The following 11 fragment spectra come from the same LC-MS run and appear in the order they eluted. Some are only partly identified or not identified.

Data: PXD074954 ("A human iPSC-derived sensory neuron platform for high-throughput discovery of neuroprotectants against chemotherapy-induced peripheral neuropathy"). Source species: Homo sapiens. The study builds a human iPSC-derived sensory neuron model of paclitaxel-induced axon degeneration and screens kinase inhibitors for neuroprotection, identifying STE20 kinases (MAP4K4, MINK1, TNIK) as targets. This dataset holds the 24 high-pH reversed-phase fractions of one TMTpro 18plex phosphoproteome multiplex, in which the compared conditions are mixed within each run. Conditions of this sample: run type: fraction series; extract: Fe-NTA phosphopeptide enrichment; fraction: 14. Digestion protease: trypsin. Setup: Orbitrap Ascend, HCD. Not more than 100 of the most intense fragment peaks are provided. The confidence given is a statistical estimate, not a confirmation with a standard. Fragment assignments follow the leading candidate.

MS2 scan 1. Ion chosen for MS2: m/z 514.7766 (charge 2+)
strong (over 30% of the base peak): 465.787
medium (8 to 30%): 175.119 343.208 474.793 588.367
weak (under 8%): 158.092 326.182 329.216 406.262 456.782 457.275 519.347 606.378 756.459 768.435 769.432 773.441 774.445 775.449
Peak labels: no assignments
Best hit: not identified
Precursor neutral mass: 1027.539 Da

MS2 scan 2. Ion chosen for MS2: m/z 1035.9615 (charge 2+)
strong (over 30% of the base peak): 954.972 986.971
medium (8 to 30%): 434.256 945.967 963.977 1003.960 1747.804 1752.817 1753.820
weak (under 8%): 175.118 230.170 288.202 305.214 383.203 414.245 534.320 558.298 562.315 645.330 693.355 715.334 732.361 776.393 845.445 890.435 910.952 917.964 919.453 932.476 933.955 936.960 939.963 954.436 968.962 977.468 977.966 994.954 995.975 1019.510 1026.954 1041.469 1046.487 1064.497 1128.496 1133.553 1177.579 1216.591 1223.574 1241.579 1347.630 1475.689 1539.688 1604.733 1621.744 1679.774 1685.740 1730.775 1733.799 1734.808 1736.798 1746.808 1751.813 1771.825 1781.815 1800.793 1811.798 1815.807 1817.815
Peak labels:
* 175.118 = y1
* 288.202 = y2
* 434.256 = b1
* 562.315 = b2
* 693.355 = b3
* 954.436 = b5
* 1041.469 = b6
* 1128.496 = b7
* 1241.579 = b8
* 414.245 = y4-H3PO4
* 558.298 = y6-H3PO4
* 645.330 = y7-H3PO4
* 732.361 = y8-H3PO4
* 845.445 = y9-H3PO4
* 932.476 = y10-H3PO4
* 1019.510 = y11-H3PO4
* 1133.553 = y12-H3PO4
* 1539.688 = y15-H3PO4
* 776.393 = b4-CH4SO
* 890.435 = b5-CH4SO
* 977.468 = b6-CH4SO
* 1064.497 = b7-CH4SO
* 1177.579 = b8-CH4SO
* 1223.574 = b8-H2O
* 1685.740 = b14-H3PO4
* 534.320 = a2
* 986.971 = p-H3PO4++
* 1003.960 = p-CH4SO++
* 1026.954 = p-H2O++
* 305.214 = tag ion
Best hit: (tmtpro)-EQMM(ox)NSSISSGSGS(ph)LR (more likely than not) / (tmtpro)-EQMM(ox)NSSISSGS(ph)GSLR (less likely)
Same sequence; the site is what is uncertain.
Species: Homo sapiens | Precursor neutral mass: 2069.908 Da

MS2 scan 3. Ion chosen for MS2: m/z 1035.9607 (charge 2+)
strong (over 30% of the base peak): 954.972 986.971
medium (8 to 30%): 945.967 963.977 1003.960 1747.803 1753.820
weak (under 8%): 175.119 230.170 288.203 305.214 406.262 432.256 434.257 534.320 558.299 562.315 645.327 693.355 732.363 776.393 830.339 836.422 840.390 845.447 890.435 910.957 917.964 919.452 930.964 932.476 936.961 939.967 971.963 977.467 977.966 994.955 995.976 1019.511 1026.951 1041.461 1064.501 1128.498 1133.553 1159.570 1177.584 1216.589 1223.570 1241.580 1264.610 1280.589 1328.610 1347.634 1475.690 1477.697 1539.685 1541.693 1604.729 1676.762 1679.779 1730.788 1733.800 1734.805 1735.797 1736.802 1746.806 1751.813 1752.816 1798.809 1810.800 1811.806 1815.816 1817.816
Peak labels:
* 175.119 = y1
* 288.203 = y2
* 432.256 = y4
* 830.339 = y8
* 434.257 = b1
* 562.315 = b2
* 693.355 = b3
* 840.390 = b4
* 1041.461 = b6
* 1128.498 = b7
* 1241.580 = b8
* 1328.610 = b9
* 558.299 = y6-H3PO4
* 645.327 = y7-H3PO4
* 732.363 = y8-H3PO4
* 845.447 = y9-H3PO4
* 932.476 = y10-H3PO4
* 1019.511 = y11-H3PO4
* 1133.553 = y12-H3PO4
* 1280.589 = y13-H3PO4
* 1539.685 = y15-H3PO4
* 776.393 = b4-CH4SO
* 890.435 = b5-CH4SO
* 977.467 = b6-CH4SO
* 1064.501 = b7-CH4SO
* 1177.584 = b8-CH4SO
* 1223.570 = b8-H2O
* 1264.610 = b9-CH4SO
* 1541.693 = b12-H3PO4
* 1798.809 = b15-H3PO4
* 406.262 = a1
* 534.320 = a2
* 986.971 = p-H3PO4++
* 1003.960 = p-CH4SO++
* 1026.951 = p-H2O++
* 305.214 = tag ion
Best hit: (tmtpro)-EQMM(ox)NSSISSGS(ph)GSLR (more likely than not) / (tmtpro)-EQMM(ox)NSSISS(ph)GSGSLR (less likely)
Same sequence; the site is what is uncertain.
Species: Homo sapiens | Precursor neutral mass: 2069.907 Da

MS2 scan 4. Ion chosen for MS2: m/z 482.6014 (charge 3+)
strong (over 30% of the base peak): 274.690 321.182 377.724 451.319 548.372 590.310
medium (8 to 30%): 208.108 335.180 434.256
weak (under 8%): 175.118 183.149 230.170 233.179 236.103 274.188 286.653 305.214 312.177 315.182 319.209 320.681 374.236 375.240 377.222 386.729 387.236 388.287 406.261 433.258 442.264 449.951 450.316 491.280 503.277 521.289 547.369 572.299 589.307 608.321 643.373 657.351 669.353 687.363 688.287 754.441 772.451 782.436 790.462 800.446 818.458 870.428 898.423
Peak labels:
* 451.319 = y1
* 548.372 = y2
* 274.690 = y2++
* 434.256 = b1
* 521.289 = b2
* 688.287 = b3
* 898.423 = b5
* 503.277 = b2-H2O
* 590.310 = b3-H3PO4
* 687.363 = b4-H3PO4
* 800.446 = b5-H3PO4
* 406.261 = a1
* 870.428 = a5
* 305.214 = tag ion
Best hit: (tmtpro)-ESS(ph)PLPK(tmtpro) (almost certain)
Modified residues: a TMTpro tag on the N-terminus, phosphorylation on S3 and a TMTpro tag on K7 | Species: Homo sapiens | Precursor neutral mass: 1444.782 Da

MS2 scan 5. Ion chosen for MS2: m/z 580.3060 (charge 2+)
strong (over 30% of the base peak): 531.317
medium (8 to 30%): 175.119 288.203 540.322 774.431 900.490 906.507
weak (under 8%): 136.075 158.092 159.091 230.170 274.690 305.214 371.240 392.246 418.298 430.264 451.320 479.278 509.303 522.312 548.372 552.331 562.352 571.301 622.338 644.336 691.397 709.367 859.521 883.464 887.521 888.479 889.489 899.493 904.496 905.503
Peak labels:
* 175.119 = y1
* 288.203 = y2
* 418.298 = b1
* 691.397 = b4
* 158.092 = y1-NH3
* 371.240 = y3-H3PO4
* 644.336 = y6-H3PO4
* 774.431 = b5-H3PO4
* 887.521 = b6-H3PO4
* 548.372 = a3
* 531.317 = p-H3PO4++
* 571.301 = p-H2O++
* 305.214 = tag ion
Best hit: (tmtpro)-LGTDT(ph)LR (more likely than not) / (tmtpro)-SGEIT(ph)LR (less likely)
The evidence is split between these peptides.
Precursor neutral mass: 1158.597 Da

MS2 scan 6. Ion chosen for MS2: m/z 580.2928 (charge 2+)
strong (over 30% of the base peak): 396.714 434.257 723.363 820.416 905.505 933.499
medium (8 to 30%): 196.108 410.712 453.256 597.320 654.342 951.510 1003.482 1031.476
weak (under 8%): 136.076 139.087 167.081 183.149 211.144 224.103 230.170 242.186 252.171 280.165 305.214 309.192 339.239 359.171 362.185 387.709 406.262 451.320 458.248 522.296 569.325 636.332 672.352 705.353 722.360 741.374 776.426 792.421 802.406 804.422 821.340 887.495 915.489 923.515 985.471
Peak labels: no assignments
Best hit: no confident match
Precursor neutral mass: 1158.571 Da

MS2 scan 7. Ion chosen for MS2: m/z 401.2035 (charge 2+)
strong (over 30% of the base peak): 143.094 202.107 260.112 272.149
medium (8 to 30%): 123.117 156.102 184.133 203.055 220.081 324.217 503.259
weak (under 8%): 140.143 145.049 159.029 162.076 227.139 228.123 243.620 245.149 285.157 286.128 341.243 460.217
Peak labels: no assignments
Best hit: not identified
Precursor neutral mass: 800.392 Da

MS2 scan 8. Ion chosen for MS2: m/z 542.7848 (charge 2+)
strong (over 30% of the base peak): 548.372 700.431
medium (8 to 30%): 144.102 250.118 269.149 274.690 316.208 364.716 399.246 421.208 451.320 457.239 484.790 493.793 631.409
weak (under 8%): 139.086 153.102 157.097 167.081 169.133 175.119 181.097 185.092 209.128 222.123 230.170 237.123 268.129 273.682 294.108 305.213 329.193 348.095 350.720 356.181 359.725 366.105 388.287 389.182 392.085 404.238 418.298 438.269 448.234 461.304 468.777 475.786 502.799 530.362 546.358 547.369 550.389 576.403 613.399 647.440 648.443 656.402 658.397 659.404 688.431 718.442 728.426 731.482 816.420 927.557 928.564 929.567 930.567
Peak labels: no assignments
Best hit: no confident match
Precursor neutral mass: 1083.555 Da

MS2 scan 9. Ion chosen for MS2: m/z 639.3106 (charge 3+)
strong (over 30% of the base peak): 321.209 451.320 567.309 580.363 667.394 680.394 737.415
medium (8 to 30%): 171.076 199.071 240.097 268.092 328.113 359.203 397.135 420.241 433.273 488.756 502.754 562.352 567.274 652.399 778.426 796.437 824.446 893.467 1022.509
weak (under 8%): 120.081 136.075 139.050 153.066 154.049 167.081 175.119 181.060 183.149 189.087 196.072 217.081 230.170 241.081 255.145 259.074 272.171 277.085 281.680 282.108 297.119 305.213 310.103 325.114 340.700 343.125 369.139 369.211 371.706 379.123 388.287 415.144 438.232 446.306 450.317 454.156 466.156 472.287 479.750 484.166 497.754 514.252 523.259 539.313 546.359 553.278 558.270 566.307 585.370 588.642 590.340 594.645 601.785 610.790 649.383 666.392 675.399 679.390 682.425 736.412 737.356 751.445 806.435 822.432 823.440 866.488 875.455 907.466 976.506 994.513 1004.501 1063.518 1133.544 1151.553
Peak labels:
* 451.320 = y1
* 580.363 = y2
* 667.394 = y3
* 796.437 = y4
* 420.241 = b1
* 567.309 = b2
* 680.394 = b3
* 737.415 = b4
* 824.446 = b5
* 562.352 = y2-H2O
* 281.680 = y2-H2O++
* 649.383 = y3-H2O
* 778.426 = y4-H2O
* 907.466 = y5-H2O
* 497.754 = y6-H3PO4++
* 806.435 = b5-H2O
* 893.467 = b6-H3PO4
* 1022.509 = b7-H3PO4
* 1151.553 = b8-H3PO4
* 539.313 = a2
* 652.399 = a3
* 189.087 = internal-ES-CO
* 199.071 = internal-ES-H2O
* 217.081 = internal-ES
* 120.081 = imm. F
* 305.213 = tag ion
Best hit: (tmtpro)-DFLGSS(ph)EESEK(tmtpro) (almost certain)
Modified residues: a TMTpro tag on the N-terminus, phosphorylation on S6 and a TMTpro tag on K11 | Species: Homo sapiens | Precursor neutral mass: 1914.910 Da

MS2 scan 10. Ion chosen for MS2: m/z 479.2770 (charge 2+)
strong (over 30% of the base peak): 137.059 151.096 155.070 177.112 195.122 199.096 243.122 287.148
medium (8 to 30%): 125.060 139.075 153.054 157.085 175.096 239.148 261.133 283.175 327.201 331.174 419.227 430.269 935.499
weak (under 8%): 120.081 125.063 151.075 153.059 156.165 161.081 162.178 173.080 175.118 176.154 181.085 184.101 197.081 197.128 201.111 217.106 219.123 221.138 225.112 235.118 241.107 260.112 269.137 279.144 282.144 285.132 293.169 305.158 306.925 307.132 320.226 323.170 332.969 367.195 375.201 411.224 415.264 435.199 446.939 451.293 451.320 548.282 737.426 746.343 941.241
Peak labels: no assignments
Best hit: no confident match
Precursor neutral mass: 956.539 Da

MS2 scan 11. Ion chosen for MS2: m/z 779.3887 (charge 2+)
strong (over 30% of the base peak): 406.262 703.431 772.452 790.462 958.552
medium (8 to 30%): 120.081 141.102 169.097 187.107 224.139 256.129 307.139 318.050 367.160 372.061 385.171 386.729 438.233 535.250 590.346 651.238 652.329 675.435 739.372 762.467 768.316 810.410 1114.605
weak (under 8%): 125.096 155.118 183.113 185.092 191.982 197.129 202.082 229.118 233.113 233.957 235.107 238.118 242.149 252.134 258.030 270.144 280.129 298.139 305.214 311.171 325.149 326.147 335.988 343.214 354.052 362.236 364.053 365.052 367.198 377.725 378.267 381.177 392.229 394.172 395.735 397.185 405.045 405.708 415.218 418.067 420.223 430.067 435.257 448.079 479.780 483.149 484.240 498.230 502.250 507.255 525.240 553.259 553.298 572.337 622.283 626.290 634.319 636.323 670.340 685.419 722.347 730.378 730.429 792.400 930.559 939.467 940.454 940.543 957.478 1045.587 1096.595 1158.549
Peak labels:
* 233.113 = y2
* 768.316 = y7
* 406.262 = b1
* 590.346 = b3
* 703.431 = b4
* 790.462 = b5
* 958.552 = b7
* 1045.587 = b8
* 415.218 = y4-H3PO4
* 502.250 = y5-H3PO4
* 670.340 = y7-H3PO4
* 572.337 = b3-H2O
* 685.419 = b4-H2O
* 772.452 = b5-H2O
* 940.543 = b7-H2O
* 1114.605 = b9-H3PO4
* 378.267 = a1
* 675.435 = a4
* 762.467 = a5
* 930.559 = a7
* 141.102 = internal-PA-CO
* 169.097 = internal-PA
* 185.092 = internal-PS
* 229.118 = internal-LD
* 238.118 = internal-SPA-H2O
* 256.129 = internal-SPA
* 483.149 = internal-SS(ph)LD
* 553.298 = internal-PSLSPA
* 651.238 = internal-PASS(ph)LD
* 305.214 = tag ion
Best hit: (tmtpro)-TPSLSPASS(ph)LDV (highly likely)
Modified residues: a TMTpro tag on the N-terminus and phosphorylation on S9 | Species: Homo sapiens | Precursor neutral mass: 1556.763 Da